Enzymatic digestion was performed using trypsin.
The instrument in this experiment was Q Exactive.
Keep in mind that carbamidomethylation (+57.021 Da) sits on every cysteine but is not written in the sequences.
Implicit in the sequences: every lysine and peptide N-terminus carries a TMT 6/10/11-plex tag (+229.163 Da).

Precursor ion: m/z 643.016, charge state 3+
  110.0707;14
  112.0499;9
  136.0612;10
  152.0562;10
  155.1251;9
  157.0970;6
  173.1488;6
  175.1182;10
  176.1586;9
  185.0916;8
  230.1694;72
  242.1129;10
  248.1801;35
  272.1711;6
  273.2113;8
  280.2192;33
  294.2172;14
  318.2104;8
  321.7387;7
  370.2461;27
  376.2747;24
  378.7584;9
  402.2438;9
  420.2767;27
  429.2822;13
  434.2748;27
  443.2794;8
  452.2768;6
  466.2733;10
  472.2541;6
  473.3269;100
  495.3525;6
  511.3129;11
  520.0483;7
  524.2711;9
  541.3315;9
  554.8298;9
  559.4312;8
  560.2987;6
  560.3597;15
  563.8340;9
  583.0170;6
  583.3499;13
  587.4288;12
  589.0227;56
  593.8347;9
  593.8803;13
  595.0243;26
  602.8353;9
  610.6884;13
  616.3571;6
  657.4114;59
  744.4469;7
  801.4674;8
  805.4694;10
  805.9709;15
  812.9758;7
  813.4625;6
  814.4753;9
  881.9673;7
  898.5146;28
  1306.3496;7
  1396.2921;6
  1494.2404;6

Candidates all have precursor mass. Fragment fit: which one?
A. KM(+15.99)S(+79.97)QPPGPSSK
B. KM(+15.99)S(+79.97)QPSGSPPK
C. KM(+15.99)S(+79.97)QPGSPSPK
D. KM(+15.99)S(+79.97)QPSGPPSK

Answer: C
b and y ions matched in the spectrum: 5 for A, 7 for B, 9 for C and 7 for D.

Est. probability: 0.99
Matched peaks: 230.17 is whole tag, 242.11 is PGS internal, 272.17 is y3-NH3^2, 294.22 is b1^2, 376.27 is y1, 402.24 is b3-H3PO4^2, 466.27 is b4-H3PO4^2, 473.33 is y2, 559.43 is a1, 560.36 is y3, 587.43 is b1, 657.41 is y4, 744.45 is y5, 801.47 is y6, 898.51 is y7